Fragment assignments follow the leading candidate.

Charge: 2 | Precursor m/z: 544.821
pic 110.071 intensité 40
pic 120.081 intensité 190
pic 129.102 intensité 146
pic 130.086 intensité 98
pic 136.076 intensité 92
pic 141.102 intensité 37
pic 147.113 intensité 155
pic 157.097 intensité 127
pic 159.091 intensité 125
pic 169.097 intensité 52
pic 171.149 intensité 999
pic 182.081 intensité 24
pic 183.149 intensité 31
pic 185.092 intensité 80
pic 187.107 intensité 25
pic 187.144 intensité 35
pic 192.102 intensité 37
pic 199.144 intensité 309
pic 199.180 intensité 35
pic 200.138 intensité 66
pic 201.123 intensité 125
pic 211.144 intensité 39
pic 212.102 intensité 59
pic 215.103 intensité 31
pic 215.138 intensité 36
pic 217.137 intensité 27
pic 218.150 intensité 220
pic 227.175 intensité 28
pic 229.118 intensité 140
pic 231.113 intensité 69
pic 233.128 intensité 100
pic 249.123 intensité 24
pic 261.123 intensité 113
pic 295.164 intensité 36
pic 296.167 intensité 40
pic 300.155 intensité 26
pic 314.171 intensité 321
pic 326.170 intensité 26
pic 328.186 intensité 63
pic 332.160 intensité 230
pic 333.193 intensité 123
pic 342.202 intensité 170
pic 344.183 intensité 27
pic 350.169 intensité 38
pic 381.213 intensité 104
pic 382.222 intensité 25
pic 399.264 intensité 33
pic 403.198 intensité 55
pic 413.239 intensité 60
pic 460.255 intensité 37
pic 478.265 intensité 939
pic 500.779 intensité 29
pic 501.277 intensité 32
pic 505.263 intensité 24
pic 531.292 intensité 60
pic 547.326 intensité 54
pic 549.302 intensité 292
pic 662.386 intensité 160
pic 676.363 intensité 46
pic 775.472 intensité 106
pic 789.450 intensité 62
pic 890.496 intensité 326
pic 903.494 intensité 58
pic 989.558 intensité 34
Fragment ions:
147.113,y1
218.150,y2
381.213,y3
478.265,y4
549.302,y5
662.386,y6
775.472,y7
890.496,y8
989.558,y9
199.144,b2
314.171,b3
129.102,y1-H2O
130.086,y1-NH3
200.138,y2-H2O
201.123,y2-NH3
460.255,y4-H2O
171.149,a2
141.102,internal AP-CO
169.097,internal AP
187.107,internal VD-CO
199.180,internal LL-CO
215.103,internal VD
227.175,internal LL
229.118,internal DL
233.128,internal PY-CO
261.123,internal PY
328.186,internal VDL
332.160,internal APY
342.202,internal DLL
403.198,internal APYA
413.239,internal DLLA
136.076,Imm-Y
Sequences that fit:
* VVDLLAPYAK [0.99]
Elemental formula: C52H85N11O14
Matched intensity: 77%
Bonds covered: 9 of 9
Stretches of unproven order: none

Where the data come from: This one is from Drosophila melanogaster. Peptides were produced with trypsin as the protease. Tandem mass spectra were obtained on Q Exactive by means of HCD fragmentation.